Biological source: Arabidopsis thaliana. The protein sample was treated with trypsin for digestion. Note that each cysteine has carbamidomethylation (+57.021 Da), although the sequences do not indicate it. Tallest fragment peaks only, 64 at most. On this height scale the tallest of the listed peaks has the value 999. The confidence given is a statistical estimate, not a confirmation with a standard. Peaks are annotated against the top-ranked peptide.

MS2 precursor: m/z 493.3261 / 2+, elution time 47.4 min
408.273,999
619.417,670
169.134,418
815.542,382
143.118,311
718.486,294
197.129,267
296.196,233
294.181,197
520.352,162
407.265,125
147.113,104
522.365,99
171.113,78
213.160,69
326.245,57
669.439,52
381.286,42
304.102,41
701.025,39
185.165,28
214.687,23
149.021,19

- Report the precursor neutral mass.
  Neutral mass: 984.638 Da; formula: (m/z − 1.00728) × 2.

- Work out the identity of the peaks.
    143.12 a2+
  147.11 y1+
  169.13 internal VP-CO
  171.11 b2+
  185.17 internal VL-CO
  197.13 internal VP
  213.16 internal VL
  294.18 y2+
  296.20 internal VPV
  326.25 internal VLL
  407.27 y3+
  408.27 y7++
  520.35 y4+
  522.37 internal PVVLL
  619.42 y5+
  718.49 y6+
  815.54 y7+

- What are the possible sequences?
  AVPVVLLFK
ID confidence: almost certain, 99%

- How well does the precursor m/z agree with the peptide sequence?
  Compared with the calculated m/z (493.3259), the error amounts to +0.5 ppm.

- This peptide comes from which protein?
  Thioredoxin M3, chloroplastic (GAT1, Q9SEU7), residues 138 to 146; the same sequence is also encoded elsewhere (other genes: 3).